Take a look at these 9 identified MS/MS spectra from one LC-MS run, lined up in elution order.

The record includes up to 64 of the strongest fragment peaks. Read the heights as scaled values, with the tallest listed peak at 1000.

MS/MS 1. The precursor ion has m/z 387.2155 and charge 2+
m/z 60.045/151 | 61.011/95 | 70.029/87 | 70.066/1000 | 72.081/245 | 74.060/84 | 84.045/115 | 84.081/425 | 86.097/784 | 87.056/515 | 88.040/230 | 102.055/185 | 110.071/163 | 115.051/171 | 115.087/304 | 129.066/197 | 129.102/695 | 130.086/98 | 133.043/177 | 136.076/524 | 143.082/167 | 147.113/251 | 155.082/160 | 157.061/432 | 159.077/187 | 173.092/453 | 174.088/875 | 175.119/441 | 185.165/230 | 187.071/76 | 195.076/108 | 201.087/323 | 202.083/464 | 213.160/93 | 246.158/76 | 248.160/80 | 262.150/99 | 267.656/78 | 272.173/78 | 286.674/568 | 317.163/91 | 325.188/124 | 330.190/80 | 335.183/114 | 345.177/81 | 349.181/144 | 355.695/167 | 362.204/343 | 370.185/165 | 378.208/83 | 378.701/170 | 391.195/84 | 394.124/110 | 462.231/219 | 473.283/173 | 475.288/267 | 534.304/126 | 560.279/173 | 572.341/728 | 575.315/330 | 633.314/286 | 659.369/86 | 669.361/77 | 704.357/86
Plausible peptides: {"NSPINTK": "very high, 99%"}
Fragment ions:
60.045,imm(S)
70.066,imm(P)
74.060,imm(T)
84.081,imm(K-NH3)
86.097,imm(L/I)
87.056,a1
129.102,y1-H2O
130.086,y1-NH3
147.113,y1
174.088,a2
202.083,b2
248.160,y2
286.674,y5++
325.188,internal PIN
330.190,y6++
345.177,y3-NH3
362.204,y3
378.208,precursor-H2O++
378.701,precursor-NH3++
475.288,y4
572.341,y5
659.369,y6

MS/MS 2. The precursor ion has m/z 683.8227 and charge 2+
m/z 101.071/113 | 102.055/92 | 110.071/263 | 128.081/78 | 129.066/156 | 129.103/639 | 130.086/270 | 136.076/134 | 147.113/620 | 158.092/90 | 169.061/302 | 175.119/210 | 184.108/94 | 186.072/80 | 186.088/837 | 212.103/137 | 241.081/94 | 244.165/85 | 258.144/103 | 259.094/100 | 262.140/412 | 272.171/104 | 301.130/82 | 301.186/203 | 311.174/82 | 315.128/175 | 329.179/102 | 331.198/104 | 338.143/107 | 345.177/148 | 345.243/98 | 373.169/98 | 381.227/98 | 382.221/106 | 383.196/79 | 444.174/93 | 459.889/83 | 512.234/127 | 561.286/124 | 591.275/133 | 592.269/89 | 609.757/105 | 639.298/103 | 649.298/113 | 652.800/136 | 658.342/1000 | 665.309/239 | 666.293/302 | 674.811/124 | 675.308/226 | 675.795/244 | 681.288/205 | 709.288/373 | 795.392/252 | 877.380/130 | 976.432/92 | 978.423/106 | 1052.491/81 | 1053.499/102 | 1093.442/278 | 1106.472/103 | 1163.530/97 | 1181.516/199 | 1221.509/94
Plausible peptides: {"GQEEQHPGLEDK": "very high, 99%"}
Fragment ions:
101.071,imm(Q)
102.055,imm(E)
110.071,imm(H)
129.103,y1-H2O
130.086,y1-NH3
147.113,y1
158.092,a2
169.061,b2-NH3
186.088,b2
241.081,internal EE-H2O
259.094,internal EE
262.140,y2
315.128,b3
373.169,y3-H2O
444.174,b4
512.234,internal PGLED
561.286,y5
591.275,y10++
658.342,y6
674.811,precursor-H2O++
675.308,precursor-NH3++
709.288,b6
795.392,y7
976.432,b9
1052.491,y9
1053.499,y9 isotope
1163.530,y10-H2O

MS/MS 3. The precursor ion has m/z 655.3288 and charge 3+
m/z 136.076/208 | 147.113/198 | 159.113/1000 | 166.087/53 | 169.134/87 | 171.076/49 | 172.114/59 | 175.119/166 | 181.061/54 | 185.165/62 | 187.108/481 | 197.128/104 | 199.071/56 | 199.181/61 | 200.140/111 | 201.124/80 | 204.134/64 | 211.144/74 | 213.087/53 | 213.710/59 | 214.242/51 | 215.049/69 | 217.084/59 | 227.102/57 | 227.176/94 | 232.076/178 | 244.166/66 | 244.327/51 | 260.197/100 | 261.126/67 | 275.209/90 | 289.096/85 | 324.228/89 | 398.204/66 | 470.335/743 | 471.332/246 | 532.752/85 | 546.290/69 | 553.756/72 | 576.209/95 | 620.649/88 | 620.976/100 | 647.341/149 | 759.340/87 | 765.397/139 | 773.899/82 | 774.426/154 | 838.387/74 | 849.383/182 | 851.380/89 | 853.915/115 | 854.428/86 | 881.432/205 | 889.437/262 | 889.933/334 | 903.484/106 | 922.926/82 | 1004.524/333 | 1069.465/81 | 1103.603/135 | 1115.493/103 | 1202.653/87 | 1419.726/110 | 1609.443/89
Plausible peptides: {"SVAC(cam)QTDVVTESTDPVKK": "very high, 99%"}
Fragment ions:
147.113,y1
159.113,a2
187.108,b2
275.209,y2
471.332,y4
765.397,y14-NH3++
773.899,y14++
774.426,y7
853.915,y15++
889.437,y16++
889.933,y16++ isotope
903.484,y8
1004.524,y9
1103.603,y10
1202.653,y11

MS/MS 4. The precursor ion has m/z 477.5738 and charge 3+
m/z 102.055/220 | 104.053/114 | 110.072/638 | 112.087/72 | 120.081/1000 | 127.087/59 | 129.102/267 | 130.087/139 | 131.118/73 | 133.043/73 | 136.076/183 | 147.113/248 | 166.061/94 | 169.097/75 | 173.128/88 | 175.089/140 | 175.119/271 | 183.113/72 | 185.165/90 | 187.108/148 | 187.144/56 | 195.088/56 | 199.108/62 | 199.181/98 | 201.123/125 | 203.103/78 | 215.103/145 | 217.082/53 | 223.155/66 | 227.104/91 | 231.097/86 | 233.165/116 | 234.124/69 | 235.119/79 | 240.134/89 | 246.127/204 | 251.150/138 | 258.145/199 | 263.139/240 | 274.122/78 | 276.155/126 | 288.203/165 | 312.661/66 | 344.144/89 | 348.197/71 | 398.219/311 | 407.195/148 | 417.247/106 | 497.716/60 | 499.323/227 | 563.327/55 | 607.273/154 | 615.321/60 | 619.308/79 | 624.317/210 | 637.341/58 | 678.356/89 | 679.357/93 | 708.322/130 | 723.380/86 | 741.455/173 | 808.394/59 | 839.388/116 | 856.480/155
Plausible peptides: {"FLHPEVTEAMEK": "very high, 99%"}
Fragment ions:
102.055,imm(E)
104.053,imm(M)
110.072,imm(H)
120.081,imm(F)
129.102,y1-H2O
130.087,y1-NH3
147.113,y1
173.128,internal VT-CO
183.113,internal VT-H2O
199.108,internal PE-CO
201.123,internal VT
203.103,internal TE-CO
223.155,internal LH-CO
227.104,internal PE
231.097,internal TE
233.165,a2
235.119,internal HP
251.150,internal LH
258.145,y2-H2O
276.155,y2
312.661,b5++
398.219,b3
407.195,y3
607.273,y5
624.317,b5
708.322,y6
723.380,b6

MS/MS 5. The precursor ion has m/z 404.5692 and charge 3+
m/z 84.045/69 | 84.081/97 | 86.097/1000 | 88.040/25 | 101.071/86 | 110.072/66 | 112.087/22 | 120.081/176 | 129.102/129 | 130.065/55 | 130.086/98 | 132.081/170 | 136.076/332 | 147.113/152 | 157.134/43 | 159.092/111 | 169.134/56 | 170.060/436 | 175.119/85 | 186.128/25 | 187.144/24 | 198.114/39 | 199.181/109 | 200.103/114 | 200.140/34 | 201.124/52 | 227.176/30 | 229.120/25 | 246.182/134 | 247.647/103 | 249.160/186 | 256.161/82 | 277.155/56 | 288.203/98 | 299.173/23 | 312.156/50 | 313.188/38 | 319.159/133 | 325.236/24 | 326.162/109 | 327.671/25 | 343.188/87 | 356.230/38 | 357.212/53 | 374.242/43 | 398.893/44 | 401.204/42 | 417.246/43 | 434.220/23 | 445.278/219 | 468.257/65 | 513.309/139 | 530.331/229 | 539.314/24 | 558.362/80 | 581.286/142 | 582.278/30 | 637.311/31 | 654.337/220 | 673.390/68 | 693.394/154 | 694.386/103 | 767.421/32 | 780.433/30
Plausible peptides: {"WRPVDLAQVK": "very high, 99%"}
Fragment ions:
84.045,imm(Q-NH3)
84.081,imm(K-NH3)
86.097,imm(L/I)
88.040,imm(D)
101.071,imm(Q)
112.087,imm(R-NH3)
129.102,y1-H2O
130.086,y1-NH3
147.113,y1
159.092,imm(W)
200.103,internal AQ
201.124,internal DL-CO
229.120,internal DL
246.182,y2
299.173,internal AQV
312.156,internal PVD
313.188,internal LAQ
319.159,b5-NH3++
326.162,b2-NH3
327.671,b5++
343.188,b2
356.230,y3-H2O
357.212,y3-NH3
374.242,y3
398.893,precursor-NH3+++
445.278,y4
468.257,internal RPVD
513.309,y9++
539.314,b4
558.362,y5
637.311,b5-NH3
654.337,b5
673.390,y6
767.421,b6

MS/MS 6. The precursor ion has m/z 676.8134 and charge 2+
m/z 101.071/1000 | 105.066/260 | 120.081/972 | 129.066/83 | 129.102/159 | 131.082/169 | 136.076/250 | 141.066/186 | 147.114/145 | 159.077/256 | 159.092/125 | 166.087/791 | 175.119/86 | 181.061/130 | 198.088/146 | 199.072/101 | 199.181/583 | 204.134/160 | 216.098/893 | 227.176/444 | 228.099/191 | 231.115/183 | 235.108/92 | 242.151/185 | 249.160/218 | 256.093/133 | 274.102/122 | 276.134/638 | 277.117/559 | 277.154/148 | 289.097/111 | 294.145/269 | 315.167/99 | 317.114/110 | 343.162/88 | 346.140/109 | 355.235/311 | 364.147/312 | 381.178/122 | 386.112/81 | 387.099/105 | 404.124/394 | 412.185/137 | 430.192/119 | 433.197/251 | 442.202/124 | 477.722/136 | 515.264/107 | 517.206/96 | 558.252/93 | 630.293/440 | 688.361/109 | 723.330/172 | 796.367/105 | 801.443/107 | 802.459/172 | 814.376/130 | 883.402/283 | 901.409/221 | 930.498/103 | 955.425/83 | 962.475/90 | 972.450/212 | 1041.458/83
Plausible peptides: {"LLQC(cam)DPSSASQF": "very high, 99%"}
Fragment ions:
101.071,imm(Q)
120.081,imm(F)
131.082,internal SA-CO
141.066,internal SA-H2O
159.077,internal SA
166.087,y1
198.088,internal SQ-H2O
199.181,a2
216.098,internal SQ
227.176,b2
242.151,internal LQ
276.134,y2-H2O
277.117,y2-NH3
289.097,internal QC(cam)
294.145,y2
343.162,internal PSSA
355.235,b3
364.147,y3-NH3
381.178,y3
404.124,internal QC(cam)D
430.192,internal PSSAS
515.264,b4
517.206,internal LQC(cam)D
558.252,internal PSSASQ
630.293,b5
723.330,y7
796.367,b7-H2O
814.376,b7
883.402,b8-H2O
901.409,b8
955.425,b9-NH3
972.450,b9

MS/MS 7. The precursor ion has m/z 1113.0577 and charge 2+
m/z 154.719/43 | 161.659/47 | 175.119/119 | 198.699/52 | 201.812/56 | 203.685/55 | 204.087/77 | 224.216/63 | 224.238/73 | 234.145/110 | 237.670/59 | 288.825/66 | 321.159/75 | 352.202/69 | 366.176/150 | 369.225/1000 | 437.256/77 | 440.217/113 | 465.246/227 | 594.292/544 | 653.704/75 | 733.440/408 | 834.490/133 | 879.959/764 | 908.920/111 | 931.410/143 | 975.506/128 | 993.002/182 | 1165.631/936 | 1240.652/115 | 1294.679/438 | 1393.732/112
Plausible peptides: {"(pyro)-QEPEPGPNVEPSFTPPAVPPR": "high, 90%"}
Fragment ions:
175.119,y1
352.202,y3-NH3
366.176,internal PGPN
369.225,y3
440.217,internal PNVE
465.246,internal PGPNV
733.440,y7
834.490,y8
879.959,y17++
931.410,b9
993.002,y19++
1165.631,y11
1294.679,y12
1393.732,y13

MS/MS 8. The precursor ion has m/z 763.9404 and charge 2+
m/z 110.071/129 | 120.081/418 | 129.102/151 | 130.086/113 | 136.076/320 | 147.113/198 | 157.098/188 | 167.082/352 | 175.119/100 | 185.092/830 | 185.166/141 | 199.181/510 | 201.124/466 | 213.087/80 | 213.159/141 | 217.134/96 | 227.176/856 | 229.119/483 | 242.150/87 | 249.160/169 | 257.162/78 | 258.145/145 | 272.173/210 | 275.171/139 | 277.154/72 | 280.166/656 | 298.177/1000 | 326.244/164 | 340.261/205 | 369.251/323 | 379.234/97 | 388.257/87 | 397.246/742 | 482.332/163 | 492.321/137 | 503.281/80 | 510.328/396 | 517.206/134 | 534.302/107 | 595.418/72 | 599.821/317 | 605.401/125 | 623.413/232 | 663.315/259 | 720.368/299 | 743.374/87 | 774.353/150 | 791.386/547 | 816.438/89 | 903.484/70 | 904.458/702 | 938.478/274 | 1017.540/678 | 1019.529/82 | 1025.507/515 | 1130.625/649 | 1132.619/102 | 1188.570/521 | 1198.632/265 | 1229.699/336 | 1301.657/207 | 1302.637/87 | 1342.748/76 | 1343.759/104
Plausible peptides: {"VTPVLAC(cam)QDRVLR": "high, 85%"}
Fragment ions:
175.119,y1
201.124,b2
280.166,b3-H2O
298.177,b3
369.251,a4
379.234,b4-H2O
397.246,b4
482.332,a5
492.321,b5-H2O
510.328,b5
1017.540,y8
1130.625,y9
1229.699,y10
Likely interfering peptide: LLIYSFAGEYVPR/2 at m/z 764.43, with b2 227.176, y2 272.173, b3 340.261, y4 534.302, y6 720.368, y8 938.478, y9 1025.507, y10 1188.570, y11 1301.657

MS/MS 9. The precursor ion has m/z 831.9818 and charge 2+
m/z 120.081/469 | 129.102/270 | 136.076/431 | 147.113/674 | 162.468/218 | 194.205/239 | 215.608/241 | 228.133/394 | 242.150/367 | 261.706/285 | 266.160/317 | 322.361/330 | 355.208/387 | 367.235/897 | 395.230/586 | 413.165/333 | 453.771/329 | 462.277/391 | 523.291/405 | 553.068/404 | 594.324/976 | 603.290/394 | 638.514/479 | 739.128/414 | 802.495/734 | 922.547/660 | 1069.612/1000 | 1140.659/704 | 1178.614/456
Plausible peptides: {"(pyro)-QLGLQAFLQNLVAHK": "high, 90%"}
Fragment ions:
120.081,imm(F)
129.102,y1-H2O
147.113,y1
228.133,internal NL
242.150,internal LQ
266.160,y2-H2O
355.208,y3
367.235,a4
395.230,b4
523.291,b5
594.324,b6
922.547,y8
1069.612,y9
1140.659,y10

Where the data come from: The sample under study is from Mus musculus. The sample: material: brain tryptic digest; dose: 100 ng peptide injected. Enzyme used for proteolysis: trypsin. Spectra from Q Exactive, fragmentation method HCD.